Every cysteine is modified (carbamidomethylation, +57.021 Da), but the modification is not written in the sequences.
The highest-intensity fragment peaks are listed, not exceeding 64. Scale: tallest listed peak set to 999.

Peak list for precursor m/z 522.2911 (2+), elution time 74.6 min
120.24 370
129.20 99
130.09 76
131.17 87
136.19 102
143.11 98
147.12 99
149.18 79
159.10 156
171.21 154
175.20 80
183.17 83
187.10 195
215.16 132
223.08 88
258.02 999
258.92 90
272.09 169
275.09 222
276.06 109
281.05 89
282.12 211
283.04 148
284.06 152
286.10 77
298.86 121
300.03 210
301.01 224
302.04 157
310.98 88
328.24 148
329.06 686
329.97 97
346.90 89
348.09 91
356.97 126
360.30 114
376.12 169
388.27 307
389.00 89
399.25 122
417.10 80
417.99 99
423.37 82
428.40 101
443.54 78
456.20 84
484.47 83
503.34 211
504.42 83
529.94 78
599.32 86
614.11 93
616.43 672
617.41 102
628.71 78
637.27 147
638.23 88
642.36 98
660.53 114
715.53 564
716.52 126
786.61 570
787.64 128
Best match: (carb)-DVAVIDIGAK, probability 0.85
Elemental formula: C45H78N12O16 | Error: +1.7 ppm | Backbone bonds with an ion: 8 of 9 | Protein's organism: Methylorubrum extorquens | Observed mass: 1042.568 Da | Order not fixed by the main ion series: G8-A9
Matched peaks: 129.20: y1-H2O, 131.17: a1, 147.12: y1, 159.10: b1, 258.02: b2, 275.09: y3, 329.06: b3, 388.27: y4, 428.40: b4, 443.54: y9^2+, 503.34: y5, 504.42: y5 13C, 616.43: y6, 617.41: y6 13C, 715.53: y7, 716.52: y7 13C, 786.61: y8, 787.64: y8 13C

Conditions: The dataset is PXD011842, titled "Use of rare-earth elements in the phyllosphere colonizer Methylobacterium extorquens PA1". Sample source (organism): Methylorubrum extorquens PA1. Sample conditions: strain: PA1; material: bacterial cells. Digest: trypsin. Setup: Orbitrap Fusion, HCD. Fragment tolerance: 0.5 m/z.